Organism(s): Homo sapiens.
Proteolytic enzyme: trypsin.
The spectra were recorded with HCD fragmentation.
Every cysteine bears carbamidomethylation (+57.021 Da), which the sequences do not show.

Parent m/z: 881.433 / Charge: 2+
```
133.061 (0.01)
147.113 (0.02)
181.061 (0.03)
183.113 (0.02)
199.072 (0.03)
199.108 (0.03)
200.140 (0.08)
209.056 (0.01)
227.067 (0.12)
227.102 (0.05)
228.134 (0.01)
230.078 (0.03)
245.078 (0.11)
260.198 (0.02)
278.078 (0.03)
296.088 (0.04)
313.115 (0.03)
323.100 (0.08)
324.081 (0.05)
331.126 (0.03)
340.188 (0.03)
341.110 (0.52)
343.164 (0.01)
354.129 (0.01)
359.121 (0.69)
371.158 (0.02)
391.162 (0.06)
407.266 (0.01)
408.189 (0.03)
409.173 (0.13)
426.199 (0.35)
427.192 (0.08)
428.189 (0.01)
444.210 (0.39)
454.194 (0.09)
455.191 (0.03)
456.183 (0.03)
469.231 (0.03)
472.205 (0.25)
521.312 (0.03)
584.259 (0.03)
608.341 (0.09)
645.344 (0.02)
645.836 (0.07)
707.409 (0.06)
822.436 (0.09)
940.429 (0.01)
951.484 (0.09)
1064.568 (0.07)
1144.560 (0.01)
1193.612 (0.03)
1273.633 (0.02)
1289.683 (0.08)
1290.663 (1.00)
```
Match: EDNIPQ[Deamidated]LEDVSNFLK
Confidence: 99%
Close rivals: nothing close
Chemical formula: C77H120N18O29
Calculated mass: 1760.8469 Da
Share of listed intensity explained: 77%
Species: Homo sapiens
Measured neutral mass: 1760.851 Da
Assignments: y1 at 147.113; internal PQ[Deamidated]-CO at 199.108; internal NI-CO at 200.140; b2-H2O at 227.067; internal PQ[Deamidated] at 227.102; internal NI at 228.134; internal DN at 230.078; b2 at 245.078; y2 at 260.198; a3 at 331.126; internal IPQ[Deamidated] at 340.188; b3-H2O at 341.110; internal DNI at 343.164; b3 at 359.121; y3 at 407.266; a4 at 444.210; b4-H2O at 454.194; internal PQ[Deamidated]LE at 469.231; b4 at 472.205; y4 at 521.312; internal PQ[Deamidated]LED at 584.259; y5 at 608.341; y11^2 at 645.836; y6 at 707.409; y7 at 822.436; b8 at 940.429; y8 at 951.484; y9 at 1064.568; y10 at 1193.612; y11-NH3 at 1273.633; y11 at 1290.663